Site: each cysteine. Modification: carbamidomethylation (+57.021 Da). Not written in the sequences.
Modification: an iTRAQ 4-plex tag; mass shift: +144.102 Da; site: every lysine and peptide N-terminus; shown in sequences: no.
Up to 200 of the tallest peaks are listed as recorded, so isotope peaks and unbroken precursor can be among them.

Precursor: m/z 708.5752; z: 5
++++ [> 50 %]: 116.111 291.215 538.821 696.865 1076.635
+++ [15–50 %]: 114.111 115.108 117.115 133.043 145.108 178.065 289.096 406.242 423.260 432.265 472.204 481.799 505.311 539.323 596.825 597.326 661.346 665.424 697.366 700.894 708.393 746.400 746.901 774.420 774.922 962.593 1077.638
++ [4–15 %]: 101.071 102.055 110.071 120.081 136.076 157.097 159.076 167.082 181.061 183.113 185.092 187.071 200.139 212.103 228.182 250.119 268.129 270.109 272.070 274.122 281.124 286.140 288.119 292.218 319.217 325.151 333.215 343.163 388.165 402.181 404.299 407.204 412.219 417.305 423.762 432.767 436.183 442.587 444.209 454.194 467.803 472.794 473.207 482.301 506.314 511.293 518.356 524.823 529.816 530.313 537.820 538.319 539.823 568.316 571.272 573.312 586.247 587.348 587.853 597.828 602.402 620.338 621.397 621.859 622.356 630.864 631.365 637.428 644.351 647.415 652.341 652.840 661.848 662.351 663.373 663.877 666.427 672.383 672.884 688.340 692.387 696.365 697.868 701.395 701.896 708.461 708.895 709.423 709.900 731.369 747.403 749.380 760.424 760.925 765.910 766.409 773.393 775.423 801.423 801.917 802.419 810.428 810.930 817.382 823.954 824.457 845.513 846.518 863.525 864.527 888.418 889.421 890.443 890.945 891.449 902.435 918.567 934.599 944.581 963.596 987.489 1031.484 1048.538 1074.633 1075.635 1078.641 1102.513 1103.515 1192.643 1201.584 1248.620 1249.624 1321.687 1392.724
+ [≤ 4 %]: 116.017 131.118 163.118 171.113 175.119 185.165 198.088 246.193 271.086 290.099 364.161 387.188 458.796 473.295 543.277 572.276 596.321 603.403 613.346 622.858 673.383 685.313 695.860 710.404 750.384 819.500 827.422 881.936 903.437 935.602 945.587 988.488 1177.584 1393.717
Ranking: {"KTFPTVNPSTGEVICQVAEGNKEDVDK": 0.99}
Intensity explained: 80%
Bonds covered: 23 of 26
Protein: Aldehyde dehydrogenase, mitochondrial (Aldh2, P47738)
Protein positions: 54-80
Species: Mus musculus
Measured neutral mass: 3537.840 Da
Peaks accounted for: 101.07 [imm(Q)], 102.06 [imm(E)], 114.11 [reporter], 115.11 [reporter], 116.11 [reporter], 117.12 [reporter], 120.08 [imm(F)], 133.04 [imm(C(cam))], 145.11 [tag ion], 157.10 [int(PS-CO)], 159.08 [int(TG)], 167.08 [int(PS-H2O)], 171.11 [int(VA)], 185.09 [int(PS)], 187.07 [int(GE)], 212.10 [int(NP)], 268.13 [int(PST-H2O)], 270.11 [int(TGE-H2O)], 274.12 [int(IC)], 286.14 [int(PST)], 288.12 [int(TGE)], 289.10 [int(CQ)], 290.10 [int(CQ) M+1], 291.22 [y1], 292.22 [y1 M+1], 333.22 [b3++], 343.16 [int(PSTG)], 387.19 [int(TGEV)], 388.17 [int(CQV)], 402.18 [int(ICQ)], 406.24 [y2], 412.22 [int(PTVN)], 417.31 [b1], 423.26 [b5-H2O++], 423.76 [b5-H2O++ M+1], 432.27 [b5++], 432.77 [b5++ M+1], 472.20 [int(PSTGE)], 472.79 [b6-H2O++], 473.21 [int(PSTGE) M+1], 473.30 [b6-H2O++ M+1], 481.80 [b6++], 482.30 [b6++ M+1], 505.31 [y3], 506.31 [y3 M+1], 511.29 [y6++], 518.36 [b2], 529.82 [b7-H2O++], 530.31 [b7-NH3++], 538.82 [b7++], 539.32 [b7++ M+1], 539.82 [b7++ M+2], 568.32 [y7++], 571.27 [int(PSTGEV)], 572.28 [int(PSTGEV) M+1], 573.31 [int(EGNK)], 587.35 [b8++], 587.85 [b8++ M+1], 596.83 [y8++], 597.33 [y8++ M+1], 597.83 [y8++ M+2], 620.34 [y4], 621.86 [b9-H2O++], 622.36 [b9-H2O++ M+1], 622.86 [b9-H2O++ M+2], 630.86 [b9++], 631.37 [b9++ M+1], 637.43 [a3], 647.42 [b3-H2O], 652.34 [y9-H2O++], 652.84 [y9-H2O++ M+1], 661.35 [y9++], 661.85 [y9++ M+1], 662.35 [y9++ M+2], 665.42 [b3], 666.43 [b3 M+1], 672.38 [b10-H2O++], 672.88 [b10-H2O++ M+1], 673.38 [b10-H2O++ M+2], 696.87 [y10++], 697.37 [y10++ M+1], 697.87 [y10++ M+2], 700.89 [b11-H2O++], 701.40 [b11-H2O++ M+1], 701.90 [b11-H2O++ M+2], 731.37 [y5-H2O], 746.40 [y11++], 746.90 [y11++ M+1], 747.40 [y11++ M+2], 749.38 [y5], 750.38 [y5 M+1], 765.91 [b12-NH3++], 766.41 [b12-NH3++ M+1], 774.42 [b12++], 774.92 [b12++ M+1], 775.42 [b12++ M+2], 801.42 [y12-H2O++], 801.92 [y12-NH3++], 802.42 [y12-NH3++ M+1], 810.43 [y12++], 810.93 [y12++ M+1], 823.95 [b13++], 824.46 [b13++ M+1], 845.51 [b5-H2O], 846.52 [b5-H2O M+1], 863.53 [b5], 864.53 [b5 M+1], 881.94 [y13-NH3++], 890.44 [y13++], 890.95 [y13++ M+1], 891.45 [y13++ M+2], 934.60 [a6], 935.60 [a6 M+1], 944.58 [b6-H2O], 945.59 [b6-H2O M+1], 962.59 [b6], 963.60 [b6 M+1], 1076.64 [b7], 1077.64 [b7 M+1], 1078.64 [b7 M+2], 1192.64 [y8], 1321.69 [y9], 1392.72 [y10], 1393.72 [y10 M+1]

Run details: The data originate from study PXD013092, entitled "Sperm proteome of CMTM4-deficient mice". Taxon: Mus musculus. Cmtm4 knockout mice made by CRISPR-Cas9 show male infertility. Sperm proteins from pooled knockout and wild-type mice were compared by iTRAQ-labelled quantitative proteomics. Sample details: material: sperm; itraq mix: Cmtm4 knockout and wild type. Digestion was done with trypsin. For these measurements the instrument was Q Exactive.